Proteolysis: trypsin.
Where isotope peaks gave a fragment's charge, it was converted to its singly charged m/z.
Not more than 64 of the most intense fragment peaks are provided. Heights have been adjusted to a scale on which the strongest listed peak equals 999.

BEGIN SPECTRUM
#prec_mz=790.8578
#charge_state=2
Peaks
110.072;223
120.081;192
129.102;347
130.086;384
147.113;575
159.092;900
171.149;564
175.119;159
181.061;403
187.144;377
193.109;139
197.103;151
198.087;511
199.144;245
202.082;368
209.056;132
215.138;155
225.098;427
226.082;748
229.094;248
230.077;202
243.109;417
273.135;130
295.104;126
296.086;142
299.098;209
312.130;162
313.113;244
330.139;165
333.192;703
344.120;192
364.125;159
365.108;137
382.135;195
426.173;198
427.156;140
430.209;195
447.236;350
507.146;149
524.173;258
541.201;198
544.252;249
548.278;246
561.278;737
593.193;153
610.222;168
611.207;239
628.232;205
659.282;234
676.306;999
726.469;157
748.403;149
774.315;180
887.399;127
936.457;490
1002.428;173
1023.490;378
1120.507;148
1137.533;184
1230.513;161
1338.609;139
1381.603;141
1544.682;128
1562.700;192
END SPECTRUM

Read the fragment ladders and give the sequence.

The precursor's neutral mass is 1579.701 Da, given m/z 790.8578 and charge 2+.

Here is the y series, read from the C-terminus and starting from water plus a proton (19.018):
y1 147.113: +128.095 = K
y2 333.192: +186.079 = W
y3 447.236: +114.044 = N
y4 561.278: +114.042 = N
y5 676.306: +115.028 = D
y7 936.457: +260.151 = a gap consistent with F + L/I
y8 1023.490: +87.033 = S
y9 1137.533: +114.043 = N
y11 1338.609: +201.076 = a gap consistent with N + S
MH+ exceeds the last y ion by 242.10, corresponding to a gap consistent with N + Q

b series, N-terminal end first, starting from the mass of a proton (1.007):
b2 243.109: +242.102 = a gap consistent with N + Q
b3 330.139: +87.030 = S

The complement of y 1137.533 lies 114.04 from b 330.139: N

Result: [gap 242.102]SNNS[gap 260.151]DNNWK, incomplete where a mass is shown.

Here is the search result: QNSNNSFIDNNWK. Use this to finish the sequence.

242.102: QN, 242.102 by calculation
260.151: FI, 260.152 by calculation
The whole peptide comes to 1579.702 Da, against 1579.701 measured.

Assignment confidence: near certain, 99%
Interpreted peaks: {"y5+": 676.306, "immonium W": 159.092, "b2-NH3+": 226.082, "y4+": 561.278, "y2+": 333.192, "y1+": 147.113, "y7+": 936.457, "b2-H2O+": 225.098, "b2+": 243.109, "y1-NH3+": 130.086, "y8+": 1023.490, "internal NS": 202.082, "y3+": 447.236, "y1-H2O+": 129.102, "y4-NH3+": 544.252, "internal NN": 229.094, "b3-NH3+": 313.113, "y5-NH3+": 659.282, "b6-NH3+": 628.232, "internal DN": 230.077, "b4-H2O+": 426.173, "b5-NH3+": 541.201, "y3-NH3+": 430.209, "immonium F": 120.081, "internal DNN": 344.120, "y9+": 1137.533, "b7-H2O+": 774.315, "b9-H2O+": 1002.428, "b3+": 330.139, "b3-H2O+": 312.130, "b11-H2O+": 1230.513, "y9-NH3+": 1120.507, "b4-NH3+": 427.156, "y11+": 1338.609, "b8-H2O+": 887.399}